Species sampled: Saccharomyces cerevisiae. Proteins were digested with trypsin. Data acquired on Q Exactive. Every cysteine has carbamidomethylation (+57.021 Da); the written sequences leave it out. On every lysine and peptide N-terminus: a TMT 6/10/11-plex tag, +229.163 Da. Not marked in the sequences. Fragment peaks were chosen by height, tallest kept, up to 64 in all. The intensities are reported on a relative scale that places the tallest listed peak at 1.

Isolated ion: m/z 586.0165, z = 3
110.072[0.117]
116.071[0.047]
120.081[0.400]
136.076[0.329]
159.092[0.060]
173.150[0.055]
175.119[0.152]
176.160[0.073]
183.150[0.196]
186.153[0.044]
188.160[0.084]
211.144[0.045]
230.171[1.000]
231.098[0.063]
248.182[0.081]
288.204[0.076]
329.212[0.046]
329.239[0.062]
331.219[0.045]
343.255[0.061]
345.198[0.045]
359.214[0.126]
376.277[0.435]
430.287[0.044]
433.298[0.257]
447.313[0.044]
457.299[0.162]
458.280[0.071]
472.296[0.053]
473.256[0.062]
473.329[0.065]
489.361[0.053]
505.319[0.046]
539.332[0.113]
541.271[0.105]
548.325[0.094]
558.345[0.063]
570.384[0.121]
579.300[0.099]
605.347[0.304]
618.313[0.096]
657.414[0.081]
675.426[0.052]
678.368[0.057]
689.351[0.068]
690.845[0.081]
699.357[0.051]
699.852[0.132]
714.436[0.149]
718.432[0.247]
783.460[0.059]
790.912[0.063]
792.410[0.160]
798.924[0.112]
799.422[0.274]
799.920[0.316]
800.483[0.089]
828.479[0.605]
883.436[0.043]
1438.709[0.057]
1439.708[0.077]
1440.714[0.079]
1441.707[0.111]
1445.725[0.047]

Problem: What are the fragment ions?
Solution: 376.28: y1; 433.30: y2; 548.33: y3; 605.35: y4; 718.43: y5; 329.24: b1; 457.30: b2; 570.38: b3; 657.41: b4; 714.44: b5; 828.48: b6; 800.48: a6; 230.17: cleaved tag

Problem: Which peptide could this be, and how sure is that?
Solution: {"VQLSGNPILGDGK": 0.99}

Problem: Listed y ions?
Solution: y1, y2, y3, y4 and y5.

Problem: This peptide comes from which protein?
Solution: 1,3-beta-glucan synthase component FKS1 (FKS1, P38631), residues 1070 to 1082; it is shared, with other genes numbering 1.

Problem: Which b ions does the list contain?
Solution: b1, b2, b3, b4, b5 and b6.

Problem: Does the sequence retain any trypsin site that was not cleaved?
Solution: Count: 0.